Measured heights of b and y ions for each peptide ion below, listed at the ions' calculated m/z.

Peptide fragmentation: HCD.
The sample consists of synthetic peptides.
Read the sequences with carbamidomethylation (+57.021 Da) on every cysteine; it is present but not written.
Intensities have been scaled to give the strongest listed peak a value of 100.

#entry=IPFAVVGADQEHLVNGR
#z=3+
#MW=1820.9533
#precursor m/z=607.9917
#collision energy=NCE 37
175.119 / 15 = y1
211.144 / 34 = b2
232.140 / 21 = y2
346.183 / 59 = y3
348.201 / 25 = y6++
358.213 / 11 = b3
412.722 / 2 = y7++
429.250 / 17 = b4
445.252 / 82 = y4
476.752 / 8 = y8++
528.318 / 5 = b5
534.265 / 25 = y9++
558.336 / 76 = y5
569.784 / 24 = y10++
598.294 / 100 = y11++
627.386 / 1 = b6
647.829 / 90 = y12++
689.362 / 2 = b13++
695.395 / 81 = y6
697.363 / 24 = y13++
732.881 / 22 = y14++
806.416 / 12 = y15++
824.428 / 36 = b16++
824.437 / 36 = y7
952.496 / 31 = y8
1067.523 / 27 = y9
1127.573 / 1 = b11
1138.560 / 14 = y10
1195.581 / 69 = y11
1294.650 / 27 = y12
1393.718 / 5 = y13
1464.755 / 1 = y14

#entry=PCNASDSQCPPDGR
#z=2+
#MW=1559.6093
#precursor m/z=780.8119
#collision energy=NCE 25
175.119 / 3 = y1
232.140 / 40 = y2
258.091 / 30 = b2
347.167 / 3 = y3
372.134 / 14 = b3
443.171 / 22 = b4
444.220 / 9 = y4
530.203 / 6 = b5
541.273 / 100 = y5
645.230 / 26 = b6
652.270 / 1 = y12++
701.304 / 26 = y6
732.286 / 14 = y13++
829.362 / 8 = y7
860.320 / 9 = b8
916.394 / 34 = y8
1020.351 / 30 = b9
1031.421 / 14 = y9
1117.404 / 3 = b10
1118.453 / 32 = y10
1189.490 / 15 = y11
1214.457 / 1 = b11
1303.533 / 33 = y12
1329.483 / 21 = b12
1463.564 / 5 = y13

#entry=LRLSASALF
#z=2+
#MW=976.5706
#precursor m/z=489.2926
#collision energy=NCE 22
166.086 / 67 = y1
270.192 / 1 = b2
279.170 / 18 = y2
314.692 / 1 = b6++
350.207 / 16 = y3
350.211 / 16 = b7++
383.277 / 1 = b3
406.753 / 16 = b8++
437.239 / 1 = y4
470.309 / 1 = b4
541.346 / 2 = b5
628.378 / 5 = b6
699.415 / 98 = b7
708.393 / 1 = y7
812.499 / 100 = b8

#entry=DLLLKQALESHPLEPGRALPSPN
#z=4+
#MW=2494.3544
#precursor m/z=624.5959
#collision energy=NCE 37
133.061 / 20 = y1
229.118 / 54 = b2
230.114 / 100 = y2
317.146 / 2 = y3
342.202 / 41 = b3
414.198 / 2 = y4
455.286 / 7 = b4
581.321 / 2 = b16+++
624.851 / 9 = b11++
633.355 / 4 = b17+++
657.034 / 6 = b18+++
694.728 / 14 = b19+++
711.440 / 6 = b6
727.079 / 4 = b20+++
756.090 / 10 = b21+++
756.422 / 15 = y21+++
782.477 / 6 = b7
794.441 / 11 = b14++
871.478 / 2 = b16++
908.495 / 10 = y9
1037.537 / 3 = y10
1111.636 / 4 = b10
1248.695 / 3 = b11

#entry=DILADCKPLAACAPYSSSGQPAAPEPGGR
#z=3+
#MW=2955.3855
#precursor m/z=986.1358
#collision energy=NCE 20
175.119 / 1 = y1
229.118 / 9 = b2
306.659 / 2 = y6++
342.202 / 11 = b3
386.215 / 34 = y4
413.239 / 7 = b4
426.222 / 39 = y9++
490.251 / 2 = y10++
515.257 / 2 = y5
528.266 / 4 = b5
549.287 / 1 = b10++
584.805 / 4 = b11++
605.794 / 3 = y13++
612.310 / 86 = y6
649.310 / 6 = y14++
664.820 / 6 = b12++
683.347 / 23 = y7
688.297 / 5 = b6
700.339 / 7 = b13++
748.865 / 2 = b14++
754.384 / 4 = y8
779.368 / 56 = y16++
814.887 / 10 = y17++
816.392 / 7 = b7
830.397 / 3 = b15++
851.437 / 100 = y9
873.913 / 4 = b16++
894.902 / 4 = y18++
917.429 / 3 = b17++
930.421 / 4 = y19++
960.945 / 2 = b18++
965.939 / 2 = y20++
979.496 / 4 = y10
989.456 / 2 = b19++
1026.529 / 6 = b9
1036.517 / 17 = y11
1053.485 / 20 = b20++
1071.008 / 3 = y22++
1097.566 / 12 = b10
1123.549 / 13 = y12
1135.055 / 2 = y23++
1137.530 / 7 = b22++
1168.603 / 11 = b11
1173.049 / 16 = b23++
1210.581 / 17 = y13
1215.070 / 3 = y24++
1272.584 / 7 = y25++
1286.096 / 3 = b25++
1297.613 / 9 = y14
1308.103 / 4 = y26++
1328.634 / 10 = b12
1364.645 / 2 = y27++
1399.671 / 35 = b13
1460.676 / 4 = y15
1557.729 / 23 = y16
1628.766 / 2 = y17
1659.787 / 4 = b15
1746.819 / 3 = b16
1977.904 / 1 = b19

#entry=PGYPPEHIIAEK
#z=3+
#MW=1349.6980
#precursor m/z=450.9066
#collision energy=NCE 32
147.113 / 26 = y1
155.081 / 32 = b2
276.155 / 7 = y2
318.145 / 16 = b3
347.193 / 12 = y3
355.713 / 12 = y6++
389.680 / 23 = b7++
415.198 / 12 = b4
420.235 / 2 = y7++
446.222 / 12 = b8++
460.277 / 18 = y4
468.761 / 21 = y8++
502.764 / 4 = b9++
512.250 / 2 = b5
517.287 / 100 = y9++
538.282 / 8 = b10++
573.361 / 11 = y5
598.819 / 4 = y10++
602.803 / 2 = b11++
627.330 / 5 = y11++
641.293 / 11 = b6
710.420 / 7 = y6
778.352 / 4 = b7
839.462 / 2 = y7
936.515 / 12 = y8
1033.568 / 5 = y9

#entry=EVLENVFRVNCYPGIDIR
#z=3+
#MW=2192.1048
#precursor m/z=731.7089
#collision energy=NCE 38
175.119 / 21 = y1
229.118 / 22 = b2
288.203 / 100 = y2
335.698 / 4 = y6++
342.202 / 3 = b3
403.230 / 4 = y3
516.314 / 1 = y4
573.336 / 6 = y5
670.388 / 28 = y6
755.385 / 7 = y12++
804.919 / 4 = y13++
833.452 / 4 = y7
861.941 / 11 = y14++
926.462 / 10 = y15++
983.004 / 10 = y16++
993.482 / 3 = y8
1107.525 / 2 = y9
1206.594 / 2 = y10
1677.805 / 4 = b14

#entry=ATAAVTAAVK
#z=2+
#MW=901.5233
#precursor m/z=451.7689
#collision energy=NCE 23
147.113 / 19 = y1
173.092 / 36 = b2
244.129 / 8 = b3
246.181 / 3 = y2
315.166 / 11 = b4
365.727 / 15 = y8++
388.255 / 4 = y4
414.235 / 6 = b5
416.250 / 14 = y9++
489.303 / 26 = y5
588.372 / 39 = y6
659.409 / 51 = y7
730.446 / 100 = y8
756.425 / 3 = b9
831.493 / 3 = y9

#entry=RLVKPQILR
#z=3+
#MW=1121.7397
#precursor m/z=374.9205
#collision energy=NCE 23
175.119 / 7 = y1
249.182 / 2 = b4++
270.192 / 5 = b2
288.203 / 13 = y2
297.708 / 16 = b5++
313.703 / 100 = y5++
361.737 / 3 = b6++
377.750 / 7 = y6++
401.287 / 39 = y3
418.279 / 8 = b7++
427.285 / 2 = y7++
474.821 / 7 = b8++
483.827 / 19 = y8++
497.356 / 75 = b4
529.346 / 27 = y4
626.398 / 41 = y5
754.493 / 3 = y6
853.562 / 2 = y7

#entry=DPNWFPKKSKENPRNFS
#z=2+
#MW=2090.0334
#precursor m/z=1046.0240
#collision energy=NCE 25
213.087 / 1 = b2
327.130 / 1 = b3
513.209 / 3 = b4
620.315 / 2 = y5
660.278 / 4 = b5
716.389 / 3 = y12++
734.358 / 2 = y6
789.923 / 2 = y13++
862.947 / 1 = b14++
863.401 / 1 = y7
882.963 / 3 = y14++
919.968 / 1 = b15++
939.984 / 6 = y15++
988.510 / 100 = y16++
991.496 / 1 = y8
993.503 / 1 = b16++
1013.520 / 1 = b8
1078.528 / 3 = y9
1206.623 / 1 = y10
1431.770 / 4 = y12

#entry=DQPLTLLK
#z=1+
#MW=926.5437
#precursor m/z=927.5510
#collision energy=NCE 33
147.113 / 17 = y1
244.093 / 71 = b2
260.197 / 22 = y2
341.146 / 28 = b3
373.281 / 31 = y3
454.230 / 21 = b4
474.329 / 48 = y4
555.277 / 32 = b5
587.413 / 3 = y5
668.361 / 17 = b6
684.465 / 100 = y6
781.445 / 9 = b7
812.524 / 9 = y7